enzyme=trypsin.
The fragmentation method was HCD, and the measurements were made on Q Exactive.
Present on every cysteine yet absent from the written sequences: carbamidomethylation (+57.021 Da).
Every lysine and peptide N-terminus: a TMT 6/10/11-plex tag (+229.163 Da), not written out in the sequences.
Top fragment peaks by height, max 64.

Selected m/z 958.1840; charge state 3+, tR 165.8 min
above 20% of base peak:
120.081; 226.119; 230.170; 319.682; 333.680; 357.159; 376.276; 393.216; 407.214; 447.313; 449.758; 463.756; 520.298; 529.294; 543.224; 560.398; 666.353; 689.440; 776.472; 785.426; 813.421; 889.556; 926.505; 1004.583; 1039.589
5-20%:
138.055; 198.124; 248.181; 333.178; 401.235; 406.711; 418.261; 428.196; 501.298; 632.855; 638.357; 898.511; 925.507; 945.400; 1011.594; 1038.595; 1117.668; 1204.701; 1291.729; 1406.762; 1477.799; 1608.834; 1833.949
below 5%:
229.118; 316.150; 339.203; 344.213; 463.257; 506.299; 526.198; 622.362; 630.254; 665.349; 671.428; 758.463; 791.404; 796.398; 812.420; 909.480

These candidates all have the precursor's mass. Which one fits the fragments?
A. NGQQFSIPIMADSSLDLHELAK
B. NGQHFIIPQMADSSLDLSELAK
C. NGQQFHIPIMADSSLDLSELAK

Option B: NGQHFIIPQMADSSLDLSELAK.

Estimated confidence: 99%
Ion assignments: [(120.081, "imm(F)"), (198.124, "internal-PQ-CO"), (226.119, "internal-PQ"), (229.118, "internal-LD"), (230.170, "tag ion"), (316.150, "internal-SLD"), (333.680, "b4^2"), (339.203, "internal-IPQ"), (344.213, "b1"), (357.159, "internal-PQM"), (376.276, "y1"), (401.235, "b2"), (407.214, "b5^2"), (428.196, "internal-PQMA"), (447.313, "y2"), (463.756, "b6^2"), (501.298, "a3"), (520.298, "b7^2"), (529.294, "b3"), (543.224, "internal-PQMAD"), (560.398, "y3"), (630.254, "internal-PQMADS"), (632.855, "b9^2"), (638.357, "a4"), (666.353, "b4"), (671.428, "y4-H2O"), (689.440, "y4"), (758.463, "y5-H2O"), (776.472, "y5"), (785.426, "a5"), (791.404, "b12^2"), (796.398, "b5-NH3"), (813.421, "b5"), (889.556, "y6"), (898.511, "a6"), (909.480, "b6-NH3"), (926.505, "b6"), (1004.583, "y7"), (1011.594, "a7"), (1039.589, "b7"), (1117.668, "y8"), (1204.701, "y9"), (1291.729, "y10"), (1406.762, "y11"), (1477.799, "y12"), (1608.834, "y13"), (1833.949, "y15")]